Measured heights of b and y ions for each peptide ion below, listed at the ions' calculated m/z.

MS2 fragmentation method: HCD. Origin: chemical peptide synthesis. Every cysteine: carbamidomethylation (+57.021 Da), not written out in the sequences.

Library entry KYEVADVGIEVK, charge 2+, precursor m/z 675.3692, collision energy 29
147.1128=0.268 = y1
246.1812=0.476 = y2
292.1656=0.268 = b2
375.2238=0.159 = y3
421.2082=0.171 = b3
488.3079=0.012 = y4
520.2766=0.195 = b4
545.3293=0.268 = y5
552.7822=0.024 = b10 2+
591.3137=0.110 = b5
644.3978=0.488 = y6
706.3406=0.256 = b6
759.4247=0.244 = y7
805.4091=0.134 = b7
830.4618=0.598 = y8
862.4305=0.232 = b8
929.5302=0.524 = y9
975.5146=0.220 = b9
1058.5729=0.951 = y10
1104.5571=0.512 = b10
1203.6256=0.171 = b11
1221.6361=1.000 = y11

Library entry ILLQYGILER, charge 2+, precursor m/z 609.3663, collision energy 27
175.1190=0.060 = y1
227.1754=0.840 = b2
304.1616=0.060 = y2
340.2595=0.130 = b3
417.2456=0.130 = y3
439.7402=0.080 = y7 2+
468.3181=0.090 = b4
496.2822=0.220 = y8 2+
530.3297=0.060 = y4
552.8242=0.060 = y9 2+
587.3511=0.570 = y5
631.3813=0.050 = b5
688.4028=0.020 = b6
750.4145=1.000 = y6
801.4869=0.020 = b7
878.4730=0.700 = y7
991.5571=0.980 = y8
1104.6411=0.120 = y9

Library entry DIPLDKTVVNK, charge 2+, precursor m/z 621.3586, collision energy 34
147.1128=0.080 = y1
229.1183=0.060 = b2
261.1557=0.090 = y2
326.1711=0.100 = b3
360.2242=0.040 = y3
458.7767=0.040 = y8 2+
459.2926=0.030 = y4
507.3031=1.000 = y9 2+
560.3402=0.050 = y5
563.8452=0.030 = y10 2+
688.4352=0.050 = y6
803.4622=0.150 = y7
916.5462=0.080 = y8
1013.5990=0.200 = y9

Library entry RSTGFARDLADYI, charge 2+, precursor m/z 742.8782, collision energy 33
132.1019=0.010 = y1
295.1652=0.040 = y2
388.7117=0.030 = b7 2+
446.2252=0.230 = b8 2+
502.7672=0.020 = b9 2+
538.2858=0.030 = b10 2+
549.2780=0.020 = b5
595.7993=1.000 = b11 2+
620.3151=0.020 = b6
677.3309=0.050 = b12 2+
1140.5684=0.010 = y10
1241.6161=0.020 = y11
1328.6481=0.030 = y12

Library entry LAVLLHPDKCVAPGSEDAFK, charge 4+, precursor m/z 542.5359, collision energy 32
147.1128=0.070 = y1
185.1284=0.290 = b2
284.1969=0.140 = b3
294.1812=0.050 = y2
365.2183=0.090 = y3
397.2809=0.050 = b4
425.7007=0.570 = y8 2+
461.2193=0.050 = y9 2+
472.2674=0.030 = b13 3+
480.2453=0.050 = y4
574.3182=0.020 = b10 2+
590.9542=0.010 = y16 3+
609.2878=0.020 = y5
628.6489=0.020 = y17 3+
647.4239=0.020 = b6
654.8163=0.010 = y12 2+
661.6716=0.040 = y18 3+
685.3507=0.040 = y19 3+
696.3199=0.070 = y6
753.3414=0.210 = y7
760.8561=0.130 = y14 2+
829.3856=0.050 = y15 2+
850.3941=1.000 = y8
885.9276=0.020 = y16 2+
921.4312=0.160 = y9
942.4697=0.030 = y17 2+
1020.4996=0.030 = y10
1180.5303=0.010 = y11